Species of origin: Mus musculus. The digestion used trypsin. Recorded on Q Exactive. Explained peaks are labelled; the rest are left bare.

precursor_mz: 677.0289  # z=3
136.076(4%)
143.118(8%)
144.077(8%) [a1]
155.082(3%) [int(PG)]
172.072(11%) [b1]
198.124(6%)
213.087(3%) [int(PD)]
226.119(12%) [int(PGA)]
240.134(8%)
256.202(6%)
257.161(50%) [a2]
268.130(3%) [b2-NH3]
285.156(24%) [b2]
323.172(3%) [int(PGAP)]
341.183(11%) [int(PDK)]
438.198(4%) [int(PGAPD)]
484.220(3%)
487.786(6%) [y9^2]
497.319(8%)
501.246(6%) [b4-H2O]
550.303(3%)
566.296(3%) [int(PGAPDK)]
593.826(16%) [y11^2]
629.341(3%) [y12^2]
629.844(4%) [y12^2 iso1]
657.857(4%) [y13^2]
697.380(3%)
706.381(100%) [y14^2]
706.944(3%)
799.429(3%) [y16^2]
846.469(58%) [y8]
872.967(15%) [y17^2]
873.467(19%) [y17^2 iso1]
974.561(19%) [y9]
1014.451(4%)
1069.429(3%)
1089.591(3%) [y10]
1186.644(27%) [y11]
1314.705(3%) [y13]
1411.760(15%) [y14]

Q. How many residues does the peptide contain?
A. 19 residues long.

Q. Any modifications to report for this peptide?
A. Yes. Modification entry: carbamidomethylation on the N-terminus.

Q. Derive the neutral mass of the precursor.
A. In daltons, 2028.065, from (m/z − 1.00728) × 3.

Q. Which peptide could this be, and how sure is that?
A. [Carbamidomethyl]-NLFSVPGAPDKPTVSSVTR [85%] / something else [15%]

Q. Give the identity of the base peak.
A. The ion at m/z 706.381 is y14^2, corresponding to the last 14 residues (PGAPDKPTVSSVTR), charge 2+.

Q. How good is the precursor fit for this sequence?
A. Error in ppm: +0.4 (calculated m/z 677.0286).

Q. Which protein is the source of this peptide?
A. Titin (Ttn, A2ASS6), residues 18101 to 18119.

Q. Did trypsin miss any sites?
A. No.